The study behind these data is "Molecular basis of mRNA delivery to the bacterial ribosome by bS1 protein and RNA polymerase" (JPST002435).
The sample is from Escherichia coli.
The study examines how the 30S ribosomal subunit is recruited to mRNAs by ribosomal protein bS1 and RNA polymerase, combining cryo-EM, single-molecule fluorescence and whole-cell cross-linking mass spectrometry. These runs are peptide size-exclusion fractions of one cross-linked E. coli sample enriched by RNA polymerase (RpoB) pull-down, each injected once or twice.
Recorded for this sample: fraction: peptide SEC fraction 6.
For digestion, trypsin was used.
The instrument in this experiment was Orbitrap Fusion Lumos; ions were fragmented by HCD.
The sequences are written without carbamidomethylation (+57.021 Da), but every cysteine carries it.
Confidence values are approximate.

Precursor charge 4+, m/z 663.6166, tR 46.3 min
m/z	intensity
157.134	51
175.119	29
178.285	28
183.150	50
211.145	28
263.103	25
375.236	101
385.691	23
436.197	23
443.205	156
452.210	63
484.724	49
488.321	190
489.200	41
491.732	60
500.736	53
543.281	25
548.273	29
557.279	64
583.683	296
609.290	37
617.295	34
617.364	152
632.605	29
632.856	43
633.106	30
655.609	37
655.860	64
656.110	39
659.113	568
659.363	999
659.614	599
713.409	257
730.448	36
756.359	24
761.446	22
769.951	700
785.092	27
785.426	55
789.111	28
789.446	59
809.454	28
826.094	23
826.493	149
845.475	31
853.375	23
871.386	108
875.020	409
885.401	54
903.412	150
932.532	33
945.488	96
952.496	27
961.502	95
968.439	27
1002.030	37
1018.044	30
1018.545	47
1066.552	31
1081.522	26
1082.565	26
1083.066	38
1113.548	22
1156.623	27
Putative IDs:
1. E[+14.0157]EKPEFD[+14.0157]PILLRPVDDLELTVR | doubtful
2. EE[+14.0157]KPEFD[+14.0157]PILLRPVDDLELTVR | doubtful
3. EEKPE[+14.0157]FD[+14.0157]PILLRPVDDLELTVR | doubtful
The peaks do not settle the modification site.
Precursor neutral mass: 2650.437 Da
Fragment annotation (best match): 175.119 = y1; 375.236 = y3; 488.321 = y4; 617.364 = y5; 730.448 = y6; 845.475 = y7; 1156.623 = y10; 713.409 = y12++; 769.951 = y13++; 826.493 = y14++; 875.020 = y15++; 583.683 = y15+++; 903.412 = b7; 452.210 = b7++; 500.736 = b8++; 1113.548 = b9; 557.279 = b9++; 961.502 = b16++; 1018.044 = b17++; 1082.565 = b18++; 609.290 = b5-H2O; 756.359 = b6-H2O; 885.401 = b7-H2O; 443.205 = b7-H2O++; 491.732 = b8-H2O++; 548.273 = b9-H2O++; 952.496 = b16-H2O++; 659.113 = p-H2O++++; 659.363 = p-NH3++++; 183.150 = int. PI-CO; 211.145 = int. PI; 659.614 = p-NH3++++ M+1; 1018.545 = b17++ M+1; 1083.066 = b18++ M+1